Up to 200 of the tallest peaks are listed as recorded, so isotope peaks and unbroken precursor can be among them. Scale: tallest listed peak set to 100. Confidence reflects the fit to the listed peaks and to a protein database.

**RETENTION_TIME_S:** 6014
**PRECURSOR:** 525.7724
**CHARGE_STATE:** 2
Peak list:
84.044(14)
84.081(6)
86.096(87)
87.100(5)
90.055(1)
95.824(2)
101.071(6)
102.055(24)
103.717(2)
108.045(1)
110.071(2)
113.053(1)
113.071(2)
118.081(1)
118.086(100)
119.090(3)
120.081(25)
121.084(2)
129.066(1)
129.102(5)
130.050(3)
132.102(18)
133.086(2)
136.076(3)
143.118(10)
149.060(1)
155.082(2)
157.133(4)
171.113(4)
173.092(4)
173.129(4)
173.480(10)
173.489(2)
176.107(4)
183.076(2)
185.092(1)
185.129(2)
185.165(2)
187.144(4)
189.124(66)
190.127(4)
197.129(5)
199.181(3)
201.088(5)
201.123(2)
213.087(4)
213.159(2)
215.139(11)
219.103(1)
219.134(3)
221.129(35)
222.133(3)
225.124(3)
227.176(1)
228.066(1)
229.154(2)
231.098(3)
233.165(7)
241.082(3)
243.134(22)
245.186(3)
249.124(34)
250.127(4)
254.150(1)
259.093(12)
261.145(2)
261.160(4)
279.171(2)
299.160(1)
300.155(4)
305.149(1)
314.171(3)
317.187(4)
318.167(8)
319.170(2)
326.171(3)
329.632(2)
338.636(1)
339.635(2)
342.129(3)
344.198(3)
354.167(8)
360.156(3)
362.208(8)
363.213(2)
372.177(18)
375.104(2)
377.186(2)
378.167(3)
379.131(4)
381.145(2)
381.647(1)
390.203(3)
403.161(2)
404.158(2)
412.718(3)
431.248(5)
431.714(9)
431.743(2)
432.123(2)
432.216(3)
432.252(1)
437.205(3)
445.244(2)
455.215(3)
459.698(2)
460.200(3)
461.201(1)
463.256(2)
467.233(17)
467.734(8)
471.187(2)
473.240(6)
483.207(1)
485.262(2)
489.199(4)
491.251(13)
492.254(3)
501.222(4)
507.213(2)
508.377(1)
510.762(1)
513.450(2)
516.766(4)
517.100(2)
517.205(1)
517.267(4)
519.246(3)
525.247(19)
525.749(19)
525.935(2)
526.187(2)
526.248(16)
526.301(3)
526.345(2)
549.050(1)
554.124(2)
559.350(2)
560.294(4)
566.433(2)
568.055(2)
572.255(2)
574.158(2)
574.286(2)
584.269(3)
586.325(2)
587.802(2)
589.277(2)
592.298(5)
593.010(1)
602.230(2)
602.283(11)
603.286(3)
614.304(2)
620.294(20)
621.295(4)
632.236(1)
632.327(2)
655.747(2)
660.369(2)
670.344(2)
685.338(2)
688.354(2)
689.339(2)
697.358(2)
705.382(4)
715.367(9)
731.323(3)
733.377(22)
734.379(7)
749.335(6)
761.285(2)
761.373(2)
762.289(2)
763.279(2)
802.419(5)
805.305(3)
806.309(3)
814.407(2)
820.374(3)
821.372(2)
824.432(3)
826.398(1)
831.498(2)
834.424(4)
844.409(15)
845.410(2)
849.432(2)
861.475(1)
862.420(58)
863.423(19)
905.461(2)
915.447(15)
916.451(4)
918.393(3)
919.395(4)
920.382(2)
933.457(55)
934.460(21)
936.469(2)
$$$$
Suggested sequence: TFIEELEAV (prob. 99%)
Modified residues: none; Molecular formula: C48H75N9O17; Monoisotopic mass: 1049.5281 Da; Matched intensity: 68%; Backbone bonds with an ion: 7 of 8; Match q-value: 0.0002; Source protein: DNA topoisomerase 2-alpha (TOP2A, P11388); Protein positions: 1173-1181; Species: Homo sapiens; Precursor neutral mass: 1049.530 Da; Residues the ladder does not order: T1-F2
Marked peaks:
imm. E-H2O 84.044
imm. L/I 86.096
imm. L/I isotope 87.100
imm. E 102.055
y1 118.086
y1 isotope 119.090
imm. F 120.081
imm. F isotope 121.084
y2-H2O 171.113
int EA-CO 173.092
int EA-H2O 183.076
y2 189.124
y2 isotope 190.127
int EA 201.088
int IE-CO 215.139
a2 221.129
a2 isotope 222.133
int IE-H2O 225.124
int EE-CO 231.098
int FI-CO 233.165
int EE-H2O 241.082
int IE 243.134
b2 249.124
b2 isotope 250.127
int EE 259.093
int FI 261.160
y3-H2O 300.155
int LEA 314.171
y3 318.167
y3 isotope 319.170
b3-H2O 344.198
int IEE-H2O 354.167
b3 362.208
b3 isotope 363.213
int IEE 372.177
int FIE 390.203
y4 431.248
a4 463.256
b4-H2O 473.240
int IEEL 485.262
b4 491.251
b4 isotope 492.254
int EELE 501.222
p-H2O^2+ 516.766
p-H2O^2+ isotope 517.267
int FIEE 519.246
y5 560.294
a5 592.298
b5-H2O 602.283
b5-H2O isotope 603.286
b5 620.294
b5 isotope 621.295
y6 689.339
a6 705.382
b6-H2O 715.367
b6 733.377
b6 isotope 734.379
y7 802.419
a7 834.424
b7-H2O 844.409
b7-H2O isotope 845.410
b7 862.420
b7 isotope 863.423
a8 905.461
b8-H2O 915.447
b8-H2O isotope 916.451
b8 933.457
b8 isotope 934.460

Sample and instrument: The sample originates from Homo sapiens. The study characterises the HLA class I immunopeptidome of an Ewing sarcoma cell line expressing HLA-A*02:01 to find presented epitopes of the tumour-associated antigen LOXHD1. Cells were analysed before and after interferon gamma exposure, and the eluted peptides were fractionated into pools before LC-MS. Experimental condition: run type: fraction series; strain: SK-N-MC expressing HLA-A*02:01; material: cells; health: Ewing sarcoma; treatment: interferon gamma; dose: 100 IU/mL; time: 24 h; extract: HLA class I peptides (bb7.2 immunoprecipitation); fraction: 4. These are peptides measured without any protease digest. MS2 spectra: HCD, acquired on Orbitrap Fusion.